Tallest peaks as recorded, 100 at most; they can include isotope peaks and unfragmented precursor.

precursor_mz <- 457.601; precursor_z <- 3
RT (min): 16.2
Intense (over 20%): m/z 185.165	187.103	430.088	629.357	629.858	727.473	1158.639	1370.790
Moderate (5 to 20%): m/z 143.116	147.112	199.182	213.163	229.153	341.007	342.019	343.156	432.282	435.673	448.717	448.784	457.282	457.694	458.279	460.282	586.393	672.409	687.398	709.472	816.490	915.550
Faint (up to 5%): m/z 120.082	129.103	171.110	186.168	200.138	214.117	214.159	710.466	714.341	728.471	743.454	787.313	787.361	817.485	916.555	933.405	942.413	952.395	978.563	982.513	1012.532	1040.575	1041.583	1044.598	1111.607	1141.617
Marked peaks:
ion	m/z
y1	147.112
y4	460.282
y7	816.490
y8	915.550
y9	1044.598
y10	1158.639
y11++	629.357
b2	213.163
b9	1040.575
y1-H2O	129.103
y10-NH3	1141.617
a2	185.165
parent	1370.790
a2 M+1	186.168
y11++ M+1	629.858
y8 M+1	916.555
b9 M+1	1041.583
First choice: IVNEVLKDEIAK
Confidence in the match: 0.99
Other possibilities: none close
Modifications: none
Chemical formula: C61H107N15O20
Calculated mass: 1369.7817 Da
Share of listed intensity explained: 54%
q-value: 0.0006
Measured neutral mass: 1369.781 Da

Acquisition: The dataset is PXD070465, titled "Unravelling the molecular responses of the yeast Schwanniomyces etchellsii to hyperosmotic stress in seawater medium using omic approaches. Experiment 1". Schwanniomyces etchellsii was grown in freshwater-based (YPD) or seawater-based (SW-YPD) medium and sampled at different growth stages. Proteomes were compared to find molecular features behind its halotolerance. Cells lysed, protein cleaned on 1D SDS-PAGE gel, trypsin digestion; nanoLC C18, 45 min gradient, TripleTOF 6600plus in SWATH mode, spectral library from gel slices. The sample: organism: Schwanniomyces etchellsii; strain: CECT 11406; material: yeast cells. Peptides were generated by digestion with trypsin. Recorded on TripleTOF 6600+.